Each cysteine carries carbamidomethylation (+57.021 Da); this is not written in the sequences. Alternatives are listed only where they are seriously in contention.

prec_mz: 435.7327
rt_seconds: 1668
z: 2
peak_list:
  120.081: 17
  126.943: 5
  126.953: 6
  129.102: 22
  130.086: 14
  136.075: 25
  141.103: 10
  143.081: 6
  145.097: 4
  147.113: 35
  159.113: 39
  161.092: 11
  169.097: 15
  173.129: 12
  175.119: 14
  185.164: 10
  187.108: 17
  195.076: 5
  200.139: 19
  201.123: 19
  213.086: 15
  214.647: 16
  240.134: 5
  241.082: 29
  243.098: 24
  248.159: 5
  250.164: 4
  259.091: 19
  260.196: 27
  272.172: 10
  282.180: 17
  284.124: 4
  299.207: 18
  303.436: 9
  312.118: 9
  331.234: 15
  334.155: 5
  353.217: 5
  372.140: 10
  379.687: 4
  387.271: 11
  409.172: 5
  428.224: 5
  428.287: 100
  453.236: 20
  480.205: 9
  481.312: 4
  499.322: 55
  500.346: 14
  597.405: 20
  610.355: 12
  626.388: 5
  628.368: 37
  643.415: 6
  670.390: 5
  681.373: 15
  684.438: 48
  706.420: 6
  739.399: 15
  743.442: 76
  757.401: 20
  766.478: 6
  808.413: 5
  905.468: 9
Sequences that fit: {"(+42.01)-AEEAPALK": "99%"}
Formula: C38H63N9O14
Error: +1.6 ppm
Intensity explained: 41%
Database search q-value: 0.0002
Protein's organism: Stylophora pistillata
Measured neutral mass: 869.451 Da
Stretches of unproven order: none
Peak labels:
147.113 y1
260.196 y2
331.234 y3
428.287 y4
214.647 y4 2+
499.322 y5
250.164 y5 2+
628.368 y6
757.401 y7
243.098 b2
372.140 b3
129.102 y1-H2O
130.086 y1-NH3
610.355 y6-H2O
739.399 y7-H2O
240.134 int. APA
282.180 int. PAL
353.217 int. APAL

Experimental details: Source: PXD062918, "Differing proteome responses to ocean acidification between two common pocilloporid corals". The analysed material came from Stylophora pistillata. The study asks how two pocilloporid corals, Stylophora pistillata and Pocillopora damicornis, adjust their proteomes to ocean acidification. Colonies were kept for about two months in seawater at control (~480 ppm), moderate (~940 ppm) or high (~2800 ppm) pCO2, and whole-body tissue was analysed by label-free quantitative proteomics with three or more replicates per species and treatment. Sample conditions: material: whole body tissue; treatment: seawater pCO2 ~940 ppm; time: 62 days; medium: seawater at 28 C; method: Q Exactive HF, label-free. Proteins were proteolysed with trypsin. Peptides were fragmented with HCD.